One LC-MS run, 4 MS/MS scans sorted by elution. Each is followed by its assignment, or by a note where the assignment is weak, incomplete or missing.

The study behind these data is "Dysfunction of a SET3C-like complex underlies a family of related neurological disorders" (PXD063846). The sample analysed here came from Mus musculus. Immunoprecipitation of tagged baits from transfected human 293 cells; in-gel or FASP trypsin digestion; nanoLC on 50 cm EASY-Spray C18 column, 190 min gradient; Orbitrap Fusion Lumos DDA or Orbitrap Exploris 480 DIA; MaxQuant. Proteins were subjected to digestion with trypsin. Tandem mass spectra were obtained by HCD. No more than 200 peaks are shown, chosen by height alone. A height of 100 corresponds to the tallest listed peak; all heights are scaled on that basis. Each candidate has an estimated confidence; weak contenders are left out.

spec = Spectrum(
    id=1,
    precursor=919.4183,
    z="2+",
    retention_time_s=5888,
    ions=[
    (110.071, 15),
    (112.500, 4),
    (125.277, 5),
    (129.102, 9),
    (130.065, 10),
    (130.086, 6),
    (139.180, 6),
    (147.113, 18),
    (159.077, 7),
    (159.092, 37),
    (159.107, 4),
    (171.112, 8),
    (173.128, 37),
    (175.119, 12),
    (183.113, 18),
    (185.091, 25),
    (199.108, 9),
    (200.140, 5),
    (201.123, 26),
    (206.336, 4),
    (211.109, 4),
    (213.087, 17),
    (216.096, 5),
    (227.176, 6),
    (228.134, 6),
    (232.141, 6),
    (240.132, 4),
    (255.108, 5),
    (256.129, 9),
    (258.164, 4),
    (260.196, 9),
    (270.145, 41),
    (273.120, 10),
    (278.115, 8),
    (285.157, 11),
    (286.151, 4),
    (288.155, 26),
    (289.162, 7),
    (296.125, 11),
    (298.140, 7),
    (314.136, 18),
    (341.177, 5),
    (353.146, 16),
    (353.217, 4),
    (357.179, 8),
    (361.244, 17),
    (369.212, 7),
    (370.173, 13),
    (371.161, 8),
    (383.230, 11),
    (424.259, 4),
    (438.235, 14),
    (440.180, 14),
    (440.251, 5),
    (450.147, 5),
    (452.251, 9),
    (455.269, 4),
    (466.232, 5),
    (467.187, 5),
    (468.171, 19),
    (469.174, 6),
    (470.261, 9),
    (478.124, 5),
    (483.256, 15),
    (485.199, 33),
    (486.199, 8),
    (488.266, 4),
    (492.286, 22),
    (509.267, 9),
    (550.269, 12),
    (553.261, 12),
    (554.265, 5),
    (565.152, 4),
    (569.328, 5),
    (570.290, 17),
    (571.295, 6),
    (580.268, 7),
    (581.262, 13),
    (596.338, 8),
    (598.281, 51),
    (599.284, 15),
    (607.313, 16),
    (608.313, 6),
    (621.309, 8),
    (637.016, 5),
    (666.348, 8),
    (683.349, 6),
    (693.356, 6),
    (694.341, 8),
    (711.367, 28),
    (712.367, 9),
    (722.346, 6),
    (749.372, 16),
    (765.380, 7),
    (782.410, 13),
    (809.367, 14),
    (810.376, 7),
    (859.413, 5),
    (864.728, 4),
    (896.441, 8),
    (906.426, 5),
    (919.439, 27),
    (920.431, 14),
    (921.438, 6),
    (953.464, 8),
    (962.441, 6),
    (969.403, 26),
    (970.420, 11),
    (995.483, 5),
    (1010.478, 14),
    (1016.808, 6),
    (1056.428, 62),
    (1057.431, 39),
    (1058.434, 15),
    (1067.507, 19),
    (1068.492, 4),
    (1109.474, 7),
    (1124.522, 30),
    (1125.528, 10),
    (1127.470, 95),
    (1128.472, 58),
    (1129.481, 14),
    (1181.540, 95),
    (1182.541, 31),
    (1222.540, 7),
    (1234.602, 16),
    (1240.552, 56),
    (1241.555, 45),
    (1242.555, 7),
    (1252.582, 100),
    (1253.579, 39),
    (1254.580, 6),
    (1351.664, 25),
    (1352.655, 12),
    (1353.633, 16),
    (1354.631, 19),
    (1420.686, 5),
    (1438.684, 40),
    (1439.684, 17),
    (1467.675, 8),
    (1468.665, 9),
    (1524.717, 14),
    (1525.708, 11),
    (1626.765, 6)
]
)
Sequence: DPTGNLLASC[Carbamidomethyl]SDDMTLK - firm, 99%
Chemical formula: C74H124N20O30S2; Monoisotopic mass: 1836.8234 Da; Species: Mus musculus
Fragment annotation: 1127.47 y10, 1056.43 y9, 1128.47 y10 iso1, 1240.55 y11, 598.28 b6, 1241.56 y11 iso1, 1057.43 y9 iso1, 485.20 b5, 711.37 b7, 969.40 y8, 185.09 a2, 492.29 y4, 1354.63 y12 iso1, 468.17 b5-17, 147.11 y1, 314.14 b3, 213.09 b2, 361.24 y3, 570.29 a6, 607.31 y5, 353.15 b4-18, 1353.63 y12, 483.26 PTGNL internal, 1058.43 y9 iso2, 599.28 b6 iso1, 809.37 y7, 1129.48 y10 iso2, 1524.72 y14, 581.26 b6-17, 370.17 PTGN internal, 782.41 b8, 285.16 GNL internal, 296.13 b3-18, 1525.71 y14 iso1, 273.12 TGN internal, 712.37 b7 iso1, 260.20 y2, 199.11 PT internal, 129.10 y1-18, 256.13 PTG internal, 1467.68 y13, 694.34 b7-17, 371.16 b4, 596.34 PTGNLL internal, 486.20 b5 iso1, 171.11 PT-28 internal, 159.08 TG internal, 1242.56 y11 iso2, 1109.47 y10-18, 1222.54 y11-18, 810.38 y7 iso1, 580.27 b6-18, 765.38 b8-17, 228.13 NL internal, 130.09 y1-17, 469.17 b5-17 iso1, 693.36 b7-18, 722.35 y6, 571.30 a6 iso1, 608.31 y5 iso1, 227.18 LL internal, 467.19 b5-18, 478.12 C[Carbamidomethyl]SDD internal, 255.11 TGN-18 internal, 200.14 NL-28 internal

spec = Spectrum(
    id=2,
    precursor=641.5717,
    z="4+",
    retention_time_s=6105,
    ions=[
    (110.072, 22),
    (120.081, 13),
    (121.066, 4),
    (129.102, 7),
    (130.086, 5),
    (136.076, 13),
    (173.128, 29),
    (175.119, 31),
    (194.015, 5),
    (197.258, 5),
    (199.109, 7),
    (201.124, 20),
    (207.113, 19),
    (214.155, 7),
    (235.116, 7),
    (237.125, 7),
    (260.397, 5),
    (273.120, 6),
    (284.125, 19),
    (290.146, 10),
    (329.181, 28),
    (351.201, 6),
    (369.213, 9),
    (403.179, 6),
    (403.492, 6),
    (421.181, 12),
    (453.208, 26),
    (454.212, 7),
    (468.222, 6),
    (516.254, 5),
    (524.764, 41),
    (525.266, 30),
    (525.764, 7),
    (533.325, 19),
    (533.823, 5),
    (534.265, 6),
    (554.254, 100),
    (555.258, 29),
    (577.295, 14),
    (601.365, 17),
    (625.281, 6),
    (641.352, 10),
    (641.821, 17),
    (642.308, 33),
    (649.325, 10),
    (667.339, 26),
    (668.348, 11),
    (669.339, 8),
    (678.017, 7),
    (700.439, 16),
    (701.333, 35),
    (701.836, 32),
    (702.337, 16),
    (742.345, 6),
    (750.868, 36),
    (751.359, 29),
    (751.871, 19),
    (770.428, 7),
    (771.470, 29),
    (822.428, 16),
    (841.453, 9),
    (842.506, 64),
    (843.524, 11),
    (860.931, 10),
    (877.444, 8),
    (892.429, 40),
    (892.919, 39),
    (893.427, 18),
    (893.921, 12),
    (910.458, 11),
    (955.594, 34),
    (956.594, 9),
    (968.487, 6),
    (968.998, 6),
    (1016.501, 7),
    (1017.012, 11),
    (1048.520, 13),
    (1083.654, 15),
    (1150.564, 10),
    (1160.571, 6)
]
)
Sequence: [Acetyl]-M[Oxidation]LNHAPSVQIHDVPADLLTYDR - speculative, 35%
Fragment annotation: 554.25 y4, 892.43 b16^2+, 750.87 b13^2+, 701.33 b12^2+, 701.84 b12^2+ iso1, 175.12 y1, 555.26 y4 iso1, 453.21 y3, 667.34 y5, 110.07 imm(H), 284.13 PAD internal, 702.34 b12^2+ iso2, 136.08 imm(Y), 668.35 y5 iso1, 649.33 y5-18, 290.15 y2, 877.44 y7-18, 454.21 y3 iso1, 742.35 b13-17^2+, 273.12 y2-17, 625.28 b5

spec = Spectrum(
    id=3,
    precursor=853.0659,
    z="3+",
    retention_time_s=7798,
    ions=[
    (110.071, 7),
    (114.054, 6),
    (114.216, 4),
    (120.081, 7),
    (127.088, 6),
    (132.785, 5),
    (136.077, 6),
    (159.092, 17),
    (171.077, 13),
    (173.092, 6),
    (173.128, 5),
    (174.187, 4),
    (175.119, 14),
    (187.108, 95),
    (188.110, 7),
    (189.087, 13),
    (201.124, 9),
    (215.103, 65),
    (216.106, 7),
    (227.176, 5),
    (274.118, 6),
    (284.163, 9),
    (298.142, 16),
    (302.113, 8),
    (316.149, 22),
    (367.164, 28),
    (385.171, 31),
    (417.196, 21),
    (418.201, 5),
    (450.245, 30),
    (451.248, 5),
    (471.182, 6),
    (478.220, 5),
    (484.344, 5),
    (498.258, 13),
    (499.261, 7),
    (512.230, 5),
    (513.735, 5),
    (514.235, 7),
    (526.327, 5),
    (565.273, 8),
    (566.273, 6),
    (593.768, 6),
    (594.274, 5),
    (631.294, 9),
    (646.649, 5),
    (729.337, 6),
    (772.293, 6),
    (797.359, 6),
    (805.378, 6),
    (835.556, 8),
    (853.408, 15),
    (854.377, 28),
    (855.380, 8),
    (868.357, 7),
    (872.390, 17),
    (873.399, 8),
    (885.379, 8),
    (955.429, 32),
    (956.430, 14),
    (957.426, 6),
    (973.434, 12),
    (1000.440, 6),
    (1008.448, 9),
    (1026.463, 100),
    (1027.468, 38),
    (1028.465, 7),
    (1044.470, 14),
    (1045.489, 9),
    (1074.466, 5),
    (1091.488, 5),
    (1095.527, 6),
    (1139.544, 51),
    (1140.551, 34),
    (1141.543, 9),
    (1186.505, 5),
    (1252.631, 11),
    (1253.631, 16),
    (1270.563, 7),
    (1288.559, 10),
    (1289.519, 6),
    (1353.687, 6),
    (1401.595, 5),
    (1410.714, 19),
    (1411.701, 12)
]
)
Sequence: not identified

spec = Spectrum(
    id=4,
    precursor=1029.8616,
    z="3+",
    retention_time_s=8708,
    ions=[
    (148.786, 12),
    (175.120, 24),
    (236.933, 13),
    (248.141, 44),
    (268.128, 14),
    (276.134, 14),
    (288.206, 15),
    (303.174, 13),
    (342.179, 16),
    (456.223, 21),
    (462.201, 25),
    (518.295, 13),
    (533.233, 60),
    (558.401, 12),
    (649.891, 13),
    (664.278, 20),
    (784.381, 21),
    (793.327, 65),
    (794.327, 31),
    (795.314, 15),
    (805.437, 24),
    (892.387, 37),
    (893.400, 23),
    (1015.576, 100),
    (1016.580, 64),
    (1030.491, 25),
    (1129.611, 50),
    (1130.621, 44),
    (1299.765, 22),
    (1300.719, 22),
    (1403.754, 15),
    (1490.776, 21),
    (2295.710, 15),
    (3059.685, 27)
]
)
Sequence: [Carbamidomethyl]-AFADAMEVIPSTLAENAGLNPISTVTELR - tentative, 40%
Fragment annotation: 1015.58 y9, 793.33 b7, 1016.58 y9 iso1, 533.23 b5, 1129.61 y10, 1130.62 y10 iso1, 248.14 a2, 892.39 b8, 794.33 b7 iso1, 462.20 b4, 805.44 y7, 175.12 y1, 664.28 b6, 288.21 y2, 276.13 b2, 518.30 y4